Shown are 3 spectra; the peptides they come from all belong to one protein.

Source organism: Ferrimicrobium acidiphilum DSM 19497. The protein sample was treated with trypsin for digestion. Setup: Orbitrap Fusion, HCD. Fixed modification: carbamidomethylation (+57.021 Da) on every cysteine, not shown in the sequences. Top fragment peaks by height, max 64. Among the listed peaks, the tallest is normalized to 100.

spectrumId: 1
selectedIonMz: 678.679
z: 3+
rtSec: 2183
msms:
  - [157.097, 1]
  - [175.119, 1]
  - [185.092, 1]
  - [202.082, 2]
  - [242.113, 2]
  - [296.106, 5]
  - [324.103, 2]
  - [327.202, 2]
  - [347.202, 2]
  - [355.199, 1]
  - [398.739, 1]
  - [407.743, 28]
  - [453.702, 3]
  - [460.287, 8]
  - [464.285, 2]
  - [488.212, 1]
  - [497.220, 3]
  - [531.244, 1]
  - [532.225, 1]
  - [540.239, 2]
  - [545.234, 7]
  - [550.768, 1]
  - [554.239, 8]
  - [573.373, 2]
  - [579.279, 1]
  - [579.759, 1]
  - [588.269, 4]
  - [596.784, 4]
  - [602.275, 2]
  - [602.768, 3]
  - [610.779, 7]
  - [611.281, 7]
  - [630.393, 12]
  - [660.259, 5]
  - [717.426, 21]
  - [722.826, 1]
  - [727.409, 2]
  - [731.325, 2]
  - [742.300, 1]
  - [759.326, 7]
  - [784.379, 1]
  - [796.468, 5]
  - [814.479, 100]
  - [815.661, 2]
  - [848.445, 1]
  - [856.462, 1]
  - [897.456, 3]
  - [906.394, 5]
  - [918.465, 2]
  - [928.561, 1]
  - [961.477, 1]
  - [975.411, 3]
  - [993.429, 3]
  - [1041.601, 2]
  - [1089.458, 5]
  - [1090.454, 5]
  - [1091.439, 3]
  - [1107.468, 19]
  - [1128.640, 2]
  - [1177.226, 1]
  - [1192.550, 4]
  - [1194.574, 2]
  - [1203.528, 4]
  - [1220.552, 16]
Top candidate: CYAQHVFSNLPSGIIATR
ID confidence: 0.99
Competing matches: none in contention
Labelled peaks: y8 at 814.479, y8 2+ at 407.743, y7 at 717.426, b9 at 1107.468, b10 at 1220.552, y6 at 630.393, y4 at 460.287, b9 2+ at 554.239, b6 at 759.326, b9-H2O 2+ at 545.234, b10 2+ iso1 at 611.281, b10 2+ at 610.779, b9-H2O iso1 at 1090.454, b9-H2O at 1089.458, a2 at 296.106, b7 at 906.394, b5 at 660.259, y8-H2O at 796.468, b10-NH3 at 1203.528, a10 at 1192.550, b8-H2O at 975.411, b8 at 993.429, b7 2+ at 453.702, b8 2+ at 497.220, y3 at 347.202, y5 at 573.373, b2 at 324.103, y10 at 1041.601, y9 2+ at 464.285, int SN at 202.082, a6 at 731.325, y11 at 1128.640, int PSG at 242.113, y1 at 175.119, b13-NH3 2+ at 722.826, int PS at 185.092, b6-NH3 at 742.300, y8-H2O 2+ at 398.739, b8-H2O 2+ at 488.212, int LPSG at 355.199, int PS-CO at 157.097

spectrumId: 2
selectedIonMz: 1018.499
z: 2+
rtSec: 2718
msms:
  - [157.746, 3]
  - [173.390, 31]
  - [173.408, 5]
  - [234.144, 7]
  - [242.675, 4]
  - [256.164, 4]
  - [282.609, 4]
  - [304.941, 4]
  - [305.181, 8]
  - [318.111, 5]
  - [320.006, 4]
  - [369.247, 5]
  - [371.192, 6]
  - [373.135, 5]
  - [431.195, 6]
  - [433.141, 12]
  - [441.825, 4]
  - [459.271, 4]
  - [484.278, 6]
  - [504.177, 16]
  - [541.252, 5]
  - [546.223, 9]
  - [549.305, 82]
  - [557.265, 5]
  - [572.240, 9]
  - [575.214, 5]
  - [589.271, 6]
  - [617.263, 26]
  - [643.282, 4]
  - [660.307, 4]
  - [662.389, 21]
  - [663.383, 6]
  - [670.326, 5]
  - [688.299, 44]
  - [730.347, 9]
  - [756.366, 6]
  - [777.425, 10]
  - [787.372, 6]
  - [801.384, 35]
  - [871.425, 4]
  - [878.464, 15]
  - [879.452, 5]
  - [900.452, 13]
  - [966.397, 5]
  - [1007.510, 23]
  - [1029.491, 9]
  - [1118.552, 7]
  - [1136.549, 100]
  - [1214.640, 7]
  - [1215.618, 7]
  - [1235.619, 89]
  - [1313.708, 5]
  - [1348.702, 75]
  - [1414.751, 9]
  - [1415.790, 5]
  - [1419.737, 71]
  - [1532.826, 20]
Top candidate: ADMDALALVEETDLPFASK
ID confidence: 0.99
Competing matches: none in contention
Labelled peaks: y10 at 1136.549, y11 at 1235.619, y5 at 549.305, y12 at 1348.702, y13 at 1419.737, b7 at 688.299, b8 at 801.384, b6 at 617.263, y9 at 1007.510, y6 at 662.389, y14 at 1532.826, b5 at 504.177, y8 at 878.464, b9 at 900.452, b4 at 433.141, b10 at 1029.491, y3 at 305.181, y2 at 234.144, int MDAL at 431.195, a6 at 589.271, int DALA at 371.192, b3 at 318.111, a7 at 660.307, int ALA at 256.164

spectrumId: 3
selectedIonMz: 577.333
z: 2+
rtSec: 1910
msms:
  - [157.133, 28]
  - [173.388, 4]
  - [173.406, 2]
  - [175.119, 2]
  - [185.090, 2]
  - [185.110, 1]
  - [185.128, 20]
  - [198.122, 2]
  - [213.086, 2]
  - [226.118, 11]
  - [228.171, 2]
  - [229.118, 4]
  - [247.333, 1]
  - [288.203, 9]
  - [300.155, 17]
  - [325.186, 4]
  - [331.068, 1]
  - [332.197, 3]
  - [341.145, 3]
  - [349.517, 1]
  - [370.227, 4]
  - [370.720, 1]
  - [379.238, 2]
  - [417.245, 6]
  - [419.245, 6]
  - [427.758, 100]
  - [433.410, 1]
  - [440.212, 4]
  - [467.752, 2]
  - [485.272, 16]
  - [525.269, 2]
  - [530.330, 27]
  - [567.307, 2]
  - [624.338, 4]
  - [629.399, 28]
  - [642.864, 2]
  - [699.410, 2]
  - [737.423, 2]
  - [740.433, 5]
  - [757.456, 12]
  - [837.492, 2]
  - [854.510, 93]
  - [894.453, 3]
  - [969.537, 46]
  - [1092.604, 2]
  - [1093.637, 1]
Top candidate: ALDPQVIELR
ID confidence: 0.99
Competing matches: none in contention
Labelled peaks: y7 2+ at 427.758, y7 at 854.510, y8 at 969.537, y5 at 629.399, a2 at 157.133, y4 at 530.330, b2 at 185.128, b3 at 300.155, y8 2+ at 485.272, y6 at 757.456, int PQ at 226.118, y2 at 288.203, y7-NH3 2+ at 419.245, y3 at 417.245, y6-NH3 at 740.433, b6 at 624.338, int DPQV at 440.212, y6-H2O 2+ at 370.227, int LD at 229.118, int PQV at 325.186, int DPQ at 341.145, int DP at 213.086, y1 at 175.119, b7 at 737.423, int PQ-CO at 198.122, y7-NH3 at 837.492, b5 at 525.269, y6-NH3 2+ at 370.720

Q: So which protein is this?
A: Putative hydrolase YxeP (yxeP, A0A0D8FXT0).

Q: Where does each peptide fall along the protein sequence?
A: ALDPQVIELR (15-24), ADMDALALVEETDLPFASK (81-99), CYAQHVFSNLPSGIIATR (164-181).

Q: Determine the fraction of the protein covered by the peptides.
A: Coverage 12% (47/394 residues).